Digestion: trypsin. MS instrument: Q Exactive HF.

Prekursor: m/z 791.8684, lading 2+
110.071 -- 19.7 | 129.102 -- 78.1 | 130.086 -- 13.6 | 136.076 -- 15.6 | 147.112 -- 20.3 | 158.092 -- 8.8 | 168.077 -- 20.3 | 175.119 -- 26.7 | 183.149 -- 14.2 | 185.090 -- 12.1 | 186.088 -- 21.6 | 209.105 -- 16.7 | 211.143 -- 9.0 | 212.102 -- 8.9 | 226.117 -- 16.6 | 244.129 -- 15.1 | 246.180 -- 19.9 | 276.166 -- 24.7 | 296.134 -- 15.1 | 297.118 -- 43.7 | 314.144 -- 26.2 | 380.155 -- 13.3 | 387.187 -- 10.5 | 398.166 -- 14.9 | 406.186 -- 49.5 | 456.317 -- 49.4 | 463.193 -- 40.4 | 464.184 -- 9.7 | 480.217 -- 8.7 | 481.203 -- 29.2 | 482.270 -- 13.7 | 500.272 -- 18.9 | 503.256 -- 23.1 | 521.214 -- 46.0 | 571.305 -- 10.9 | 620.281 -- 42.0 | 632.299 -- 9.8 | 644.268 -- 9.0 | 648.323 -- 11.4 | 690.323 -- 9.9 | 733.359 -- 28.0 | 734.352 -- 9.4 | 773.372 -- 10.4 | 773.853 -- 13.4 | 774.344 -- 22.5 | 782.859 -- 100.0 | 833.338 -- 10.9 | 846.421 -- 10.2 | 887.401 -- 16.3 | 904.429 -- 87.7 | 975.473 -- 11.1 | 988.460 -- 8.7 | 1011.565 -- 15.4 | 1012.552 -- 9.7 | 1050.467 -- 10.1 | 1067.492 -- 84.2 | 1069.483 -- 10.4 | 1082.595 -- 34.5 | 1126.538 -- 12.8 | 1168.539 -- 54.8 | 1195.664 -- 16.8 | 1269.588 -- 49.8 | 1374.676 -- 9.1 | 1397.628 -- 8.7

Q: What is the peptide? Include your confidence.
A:
- QGQTTYNGLVDC(+57.02)AR (near certain, 99%)

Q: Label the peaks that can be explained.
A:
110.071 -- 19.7 ? | 129.102 -- 78.1 ? | 130.086 -- 13.6 ? | 136.076 -- 15.6 immonium Y | 147.112 -- 20.3 ? | 158.092 -- 8.8 a2 | 168.077 -- 20.3 b2-H2O | 175.119 -- 26.7 y1 | 183.149 -- 14.2 ? | 185.090 -- 12.1 ? | 186.088 -- 21.6 b2 | 209.105 -- 16.7 ? | 211.143 -- 9.0 ? | 212.102 -- 8.9 ? | 226.117 -- 16.6 ? | 244.129 -- 15.1 ? | 246.180 -- 19.9 ? | 276.166 -- 24.7 ? | 296.134 -- 15.1 b3-H2O | 297.118 -- 43.7 b3-NH3 | 314.144 -- 26.2 b3 | 380.155 -- 13.3 ? | 387.187 -- 10.5 y7-NH3 2+ | 398.166 -- 14.9 b4-NH3 | 406.186 -- 49.5 y3 | 456.317 -- 49.4 ? | 463.193 -- 40.4 ? | 464.184 -- 9.7 ? | 480.217 -- 8.7 ? | 481.203 -- 29.2 ? | 482.270 -- 13.7 ? | 500.272 -- 18.9 ? | 503.256 -- 23.1 ? | 521.214 -- 46.0 y4 | 571.305 -- 10.9 ? | 620.281 -- 42.0 y5 | 632.299 -- 9.8 ? | 644.268 -- 9.0 ? | 648.323 -- 11.4 ? | 690.323 -- 9.9 y12-H2O 2+ | 733.359 -- 28.0 y6 | 734.352 -- 9.4 ? | 773.372 -- 10.4 ? | 773.853 -- 13.4 ? | 774.344 -- 22.5 ? | 782.859 -- 100.0 prec-H2O 2+ | 833.338 -- 10.9 b8-NH3 | 846.421 -- 10.2 ? | 887.401 -- 16.3 y8-NH3 | 904.429 -- 87.7 y8 | 975.473 -- 11.1 ? | 988.460 -- 8.7 ? | 1011.565 -- 15.4 ? | 1012.552 -- 9.7 ? | 1050.467 -- 10.1 y9-NH3 | 1067.492 -- 84.2 y9 | 1069.483 -- 10.4 ? | 1082.595 -- 34.5 ? | 1126.538 -- 12.8 ? | 1168.539 -- 54.8 y10 | 1195.664 -- 16.8 ? | 1269.588 -- 49.8 y11 | 1374.676 -- 9.1 ? | 1397.628 -- 8.7 ?

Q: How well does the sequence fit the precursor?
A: Computed m/z 791.8676, giving +1.1 ppm error.

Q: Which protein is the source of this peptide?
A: EF-hand domain-containing protein (A0A7M7Q8R4), residues 576 to 589 (other genes whose proteins hold it: 7).

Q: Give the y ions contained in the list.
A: y1, y3, y4, y5, y6, y8, y9, y10 and y11.